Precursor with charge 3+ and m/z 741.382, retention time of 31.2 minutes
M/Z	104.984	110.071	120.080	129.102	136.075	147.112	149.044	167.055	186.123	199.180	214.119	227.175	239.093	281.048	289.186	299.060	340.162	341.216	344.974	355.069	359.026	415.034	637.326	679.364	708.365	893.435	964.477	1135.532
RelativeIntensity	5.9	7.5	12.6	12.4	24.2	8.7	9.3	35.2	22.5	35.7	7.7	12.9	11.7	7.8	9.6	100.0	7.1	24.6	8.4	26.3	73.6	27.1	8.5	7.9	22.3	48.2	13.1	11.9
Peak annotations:
- 129.102: y1-H2O
- 136.075: Y immonium
- 147.112: y1
- 199.180: a2
- 214.119: internal AAA
- 227.175: b2
- 289.186: y3
- 341.216: b3
- 637.326: y6
- 708.365: y7
- 893.435: y9
- 964.477: y10
- 1135.532: y12
Top candidate: IINVGSVVGTM(ox)GNAGQANYAAAK
Estimated probability: 0.90
PTMs: oxidation on M11
Theoretical neutral mass: 2221.1161 Da
Backbone bonds with an ion: 9 of 22
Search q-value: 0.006
Protein match: 3-oxoacyl-[acyl-carrier-protein] reductase FabG (fabG, Q9KQH7)
Protein positions: 133-155
Precursor neutral mass: 2221.124 Da

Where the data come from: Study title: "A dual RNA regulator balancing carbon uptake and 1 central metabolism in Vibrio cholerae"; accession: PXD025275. The sample is from Vibrio cholerae O1 biovar El Tor str. N16961. The sample: material: cell lysate immunoprecipitate; genotype: wild type with empty vector control; treatment: anti-FLAG pull-down; medium: LB; time: mid-log phase. Proteolytic enzyme: trypsin. Setup: Q Exactive Plus, HCD.